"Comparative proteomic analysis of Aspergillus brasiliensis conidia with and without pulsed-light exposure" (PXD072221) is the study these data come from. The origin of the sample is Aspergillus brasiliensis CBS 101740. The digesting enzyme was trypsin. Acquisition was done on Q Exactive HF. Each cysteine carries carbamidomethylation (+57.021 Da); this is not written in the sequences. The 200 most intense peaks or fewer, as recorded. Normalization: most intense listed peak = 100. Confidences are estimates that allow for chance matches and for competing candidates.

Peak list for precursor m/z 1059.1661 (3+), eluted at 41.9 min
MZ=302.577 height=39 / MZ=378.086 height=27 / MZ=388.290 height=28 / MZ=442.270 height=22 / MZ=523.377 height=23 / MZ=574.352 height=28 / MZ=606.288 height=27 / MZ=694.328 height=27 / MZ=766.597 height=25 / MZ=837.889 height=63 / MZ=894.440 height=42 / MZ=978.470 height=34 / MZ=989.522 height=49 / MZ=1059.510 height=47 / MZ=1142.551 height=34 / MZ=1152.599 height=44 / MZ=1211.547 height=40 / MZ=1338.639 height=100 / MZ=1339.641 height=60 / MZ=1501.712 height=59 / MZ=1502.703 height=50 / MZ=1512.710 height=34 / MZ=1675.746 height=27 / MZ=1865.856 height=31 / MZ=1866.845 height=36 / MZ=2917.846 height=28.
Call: AVGHSGNATVTTDVSNYYGEYGQETGEKIK
Confidence: probable
Alternatives: -
Formula: C136H207N37O51; Monoisotopic mass: 3174.4742 Da; Backbone bonds with an ion: 10 of 29; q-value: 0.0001; Organism: Aspergillus brasiliensis
Labelled peaks:
y3: 388.290
y5: 574.352
b13++: 606.288
b8: 694.328
b17++: 837.889
b10: 894.440
b11-NH3: 978.470
y9: 989.522
y10: 1152.599
b13: 1211.547
y12: 1338.639
y12 M+1: 1339.641
y13: 1501.712
y13 M+1: 1502.703
y16: 1865.856
y16 M+1: 1866.845